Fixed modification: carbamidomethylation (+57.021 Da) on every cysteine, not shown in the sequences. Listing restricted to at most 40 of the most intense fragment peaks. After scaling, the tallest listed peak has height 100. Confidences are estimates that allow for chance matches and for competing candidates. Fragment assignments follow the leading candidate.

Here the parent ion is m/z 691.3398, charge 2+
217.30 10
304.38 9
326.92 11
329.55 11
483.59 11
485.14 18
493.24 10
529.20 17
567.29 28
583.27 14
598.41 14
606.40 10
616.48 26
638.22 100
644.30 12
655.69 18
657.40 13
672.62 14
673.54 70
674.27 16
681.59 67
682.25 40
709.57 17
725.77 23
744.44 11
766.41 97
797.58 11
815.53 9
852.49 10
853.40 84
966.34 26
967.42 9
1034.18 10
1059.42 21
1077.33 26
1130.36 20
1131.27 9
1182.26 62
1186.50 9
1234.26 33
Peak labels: {"y5": 567.29, "y6": 638.22, "y7": 709.57, "y8": 766.41, "y9": 853.40, "y10": 966.34, "y12": 1182.26, "b5": 529.20, "b6": 616.48, "b7": 673.54, "b8": 744.44, "b9": 815.53, "b11": 1059.42, "b12": 1130.36, "b6-H2O": 598.41, "precursor-H2O 2+": 682.25, "y10 iso1": 967.42, "b12 iso1": 1131.27}
First choice: AQSELSGAADEAAR[Label:13C(6)] [99%]
Calculated monoisotopic mass: 1380.6577 Da
Matched intensity: 64%
Bonds covered: 9 of 13
Observed mass: 1380.665 Da
Residues whose order the peaks leave open: A1-Q2, S3-E4, D10-E11, A13-R14

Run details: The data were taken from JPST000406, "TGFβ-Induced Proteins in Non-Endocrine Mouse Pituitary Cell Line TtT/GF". Organism of origin: Mus musculus. Sample details: strain: TtT/GF; material: cultured cells; silac mix: vehicle (light) and SB431542 TGFβ receptor I inhibitor (heavy); fraction: fraction 2. Proteolysis: trypsin. For these measurements the instrument was LTQ Orbitrap. Expect fragment mass errors of up to 0.5 m/z.